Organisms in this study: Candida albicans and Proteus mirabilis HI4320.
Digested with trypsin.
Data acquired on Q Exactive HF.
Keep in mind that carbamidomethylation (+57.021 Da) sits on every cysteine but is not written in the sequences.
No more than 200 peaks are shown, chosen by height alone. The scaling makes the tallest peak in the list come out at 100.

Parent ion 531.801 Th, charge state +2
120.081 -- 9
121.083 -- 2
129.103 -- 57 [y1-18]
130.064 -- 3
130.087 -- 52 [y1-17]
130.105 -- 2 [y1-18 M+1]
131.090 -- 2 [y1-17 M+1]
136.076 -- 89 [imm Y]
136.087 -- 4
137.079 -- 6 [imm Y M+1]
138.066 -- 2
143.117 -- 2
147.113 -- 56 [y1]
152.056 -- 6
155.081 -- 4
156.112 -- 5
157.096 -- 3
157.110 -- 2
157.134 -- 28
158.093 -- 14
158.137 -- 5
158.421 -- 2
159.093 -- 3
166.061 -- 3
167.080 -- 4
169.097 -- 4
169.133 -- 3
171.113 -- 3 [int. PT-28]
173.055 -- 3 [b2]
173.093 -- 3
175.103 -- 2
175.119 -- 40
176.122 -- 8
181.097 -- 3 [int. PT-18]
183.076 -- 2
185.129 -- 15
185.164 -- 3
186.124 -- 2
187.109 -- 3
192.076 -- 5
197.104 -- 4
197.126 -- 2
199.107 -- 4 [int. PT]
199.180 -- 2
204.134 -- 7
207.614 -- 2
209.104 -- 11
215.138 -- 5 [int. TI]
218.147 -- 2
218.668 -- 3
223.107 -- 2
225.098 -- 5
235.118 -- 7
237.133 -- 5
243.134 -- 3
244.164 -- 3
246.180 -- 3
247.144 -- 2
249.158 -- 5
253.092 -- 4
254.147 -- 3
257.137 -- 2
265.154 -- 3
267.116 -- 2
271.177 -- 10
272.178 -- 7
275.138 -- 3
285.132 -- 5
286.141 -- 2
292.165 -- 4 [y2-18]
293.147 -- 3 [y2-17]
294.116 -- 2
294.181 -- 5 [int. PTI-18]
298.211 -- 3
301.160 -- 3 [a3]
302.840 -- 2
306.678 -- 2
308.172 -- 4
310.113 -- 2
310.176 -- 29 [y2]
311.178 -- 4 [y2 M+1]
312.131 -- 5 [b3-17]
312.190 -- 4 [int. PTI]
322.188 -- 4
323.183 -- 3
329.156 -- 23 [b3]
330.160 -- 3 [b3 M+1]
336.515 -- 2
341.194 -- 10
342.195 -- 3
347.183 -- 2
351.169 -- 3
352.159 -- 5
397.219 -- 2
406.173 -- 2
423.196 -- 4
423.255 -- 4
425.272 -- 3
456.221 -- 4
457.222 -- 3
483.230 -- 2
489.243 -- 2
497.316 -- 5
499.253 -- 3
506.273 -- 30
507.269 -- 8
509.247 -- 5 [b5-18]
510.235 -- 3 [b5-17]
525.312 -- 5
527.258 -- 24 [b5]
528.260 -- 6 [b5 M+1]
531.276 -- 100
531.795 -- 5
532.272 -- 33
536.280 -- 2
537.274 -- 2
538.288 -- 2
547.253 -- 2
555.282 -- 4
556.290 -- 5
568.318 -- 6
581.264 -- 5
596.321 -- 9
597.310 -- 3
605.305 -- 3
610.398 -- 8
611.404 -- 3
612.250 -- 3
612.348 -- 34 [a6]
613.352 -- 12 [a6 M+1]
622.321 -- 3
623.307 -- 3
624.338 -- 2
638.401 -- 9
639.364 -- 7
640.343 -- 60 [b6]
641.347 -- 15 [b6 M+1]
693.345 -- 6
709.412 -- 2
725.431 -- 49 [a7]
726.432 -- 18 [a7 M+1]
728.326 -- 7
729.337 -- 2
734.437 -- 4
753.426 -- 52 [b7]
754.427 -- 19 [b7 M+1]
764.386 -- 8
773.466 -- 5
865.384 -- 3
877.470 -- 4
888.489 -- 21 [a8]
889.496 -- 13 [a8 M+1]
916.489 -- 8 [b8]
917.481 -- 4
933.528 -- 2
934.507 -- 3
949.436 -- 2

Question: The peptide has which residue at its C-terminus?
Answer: Lysine, K.

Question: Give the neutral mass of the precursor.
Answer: 1061.587 Da, found by subtracting 1.00728 from the m/z and multiplying the difference by 2.

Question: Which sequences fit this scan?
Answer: DGRPTILYK
Probability: 0.99
Alternatives: n/a

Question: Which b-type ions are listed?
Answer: b2, b3, b5, b6, b7 and b8.